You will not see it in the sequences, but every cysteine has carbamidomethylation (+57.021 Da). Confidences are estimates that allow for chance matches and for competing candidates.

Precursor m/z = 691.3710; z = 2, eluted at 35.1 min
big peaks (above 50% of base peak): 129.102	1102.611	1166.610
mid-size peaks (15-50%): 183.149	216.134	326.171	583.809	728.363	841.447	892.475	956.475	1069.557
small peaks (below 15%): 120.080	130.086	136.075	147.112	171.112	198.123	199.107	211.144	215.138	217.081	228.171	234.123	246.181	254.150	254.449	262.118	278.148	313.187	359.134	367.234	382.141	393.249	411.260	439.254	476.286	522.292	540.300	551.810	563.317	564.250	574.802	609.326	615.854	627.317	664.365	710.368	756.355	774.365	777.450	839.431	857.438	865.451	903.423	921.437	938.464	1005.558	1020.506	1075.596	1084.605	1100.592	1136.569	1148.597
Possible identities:
- SKPLDLTSM(ox)FVK (confidence 99%)
Modifications: oxidation on M9
Chemical formula: C62H104N14O19S
Theoretical neutral mass: 1380.7323 Da
Precursor mass error: -3.5 ppm
Matched intensity: 90%
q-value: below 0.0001
Source protein: Acriflavin resistance protein (Fjoh_2940, A5FFQ9)
Explained peaks: 129.102 is y1-H2O | 1102.611 is y10-CH4SO | 1166.610 is y10 | 956.475 is y8 | 183.149 is int PL-CO | 892.475 is y8-CH4SO | 583.809 is y10^2 | 216.134 is b2 | 326.171 is int PLD | 1069.557 is y9 | 728.363 is y6 | 841.447 is y7 | 211.144 is int PL | 1005.558 is y9-CH4SO | 147.112 is y1 | 198.123 is b2-H2O | 551.810 is y10-CH4SO^2 | 777.450 is y7-CH4SO | 627.317 is y5 | 664.365 is y6-CH4SO | 120.080 is imm. F | 563.317 is y5-CH4SO | 393.249 is y3 | 439.254 is int PLDL | 130.086 is y1-NH3 | 476.286 is y4-CH4SO | 540.300 is int PLDLT | 246.181 is y2 | 574.802 is y10-H2O^2 | 1148.597 is y10-H2O | 199.107 is b2-NH3 | 215.138 is int LT | 938.464 is y8-H2O | 313.187 is b3 | 382.141 is int SM(ox)F | 1136.569 is b10 | 228.171 is y2-H2O

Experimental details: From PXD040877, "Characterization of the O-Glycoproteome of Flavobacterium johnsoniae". In terms of species, the sample is from Flavobacterium johnsoniae UW101. Sample conditions: strain: UW101; extract: SDS-PAGE gel bands, trypsin digest. enzyme=trypsin. The experiment used Orbitrap Fusion Lumos as its mass spectrometer.